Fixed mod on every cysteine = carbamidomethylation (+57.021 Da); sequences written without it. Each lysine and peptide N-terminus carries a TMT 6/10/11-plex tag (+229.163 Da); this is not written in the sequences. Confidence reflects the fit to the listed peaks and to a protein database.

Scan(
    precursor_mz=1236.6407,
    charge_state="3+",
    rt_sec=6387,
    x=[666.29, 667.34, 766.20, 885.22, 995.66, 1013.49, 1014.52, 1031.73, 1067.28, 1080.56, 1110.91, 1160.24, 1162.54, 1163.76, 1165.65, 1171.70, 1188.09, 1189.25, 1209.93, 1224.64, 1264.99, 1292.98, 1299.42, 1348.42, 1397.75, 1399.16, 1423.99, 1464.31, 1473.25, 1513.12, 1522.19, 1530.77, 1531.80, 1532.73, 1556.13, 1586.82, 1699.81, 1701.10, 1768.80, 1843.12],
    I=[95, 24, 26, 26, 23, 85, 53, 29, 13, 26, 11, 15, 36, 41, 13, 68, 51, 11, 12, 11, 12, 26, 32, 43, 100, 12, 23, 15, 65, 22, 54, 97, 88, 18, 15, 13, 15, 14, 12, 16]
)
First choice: HAPTYTIPLS[+79.9663]PVLS[+79.9663]PTLPAEAPTAQVPPSLPR
ID confidence: likely
Also possible: n/a
Measured neutral mass: 3706.900 Da
Fragment ions:
y15	1530.77
y6	666.29
y15 isotope	1531.80
b7	1013.49
b26-H3PO4 2+	1473.25
b26 2+	1522.19
b7 isotope	1014.52
y25 2+	1348.42
y11	1162.54
y24 2+ or y25-H3PO4 2+	1299.42
b14-H3PO4 2+	885.22
b17-H2O 2+	1080.56
y15 2+	766.20
y6 isotope	667.34
b26-H2O 2+ or b26-NH3 2+	1513.12
b13	1699.81
b12	1586.82
b14-H3PO4	1768.80
b24-H2O 2+	1399.16
b21-H3PO4 2+	1224.64
y21 2+ or y22-H3PO4 2+	1110.91

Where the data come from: Source species: Homo sapiens. The study examines how short (3 h) amino acid withdrawal remodels the phosphoproteome of cytosolic and nuclear fractions of HEK293T cells. Fractionated samples from fed and starved cells were combined by TMT labelling, enriched for phosphopeptides and split into high-pH fractions. Recorded for this sample: strain: HEK293T; material: cells; extract: phosphopeptide enrichment (Fe-NTA); fraction: 6. Enzyme used for proteolysis: trypsin. The fragmentation method was CID, and the measurements were made on Orbitrap Fusion Lumos. Fragment masses are of low resolution, good to about 0.5 m/z.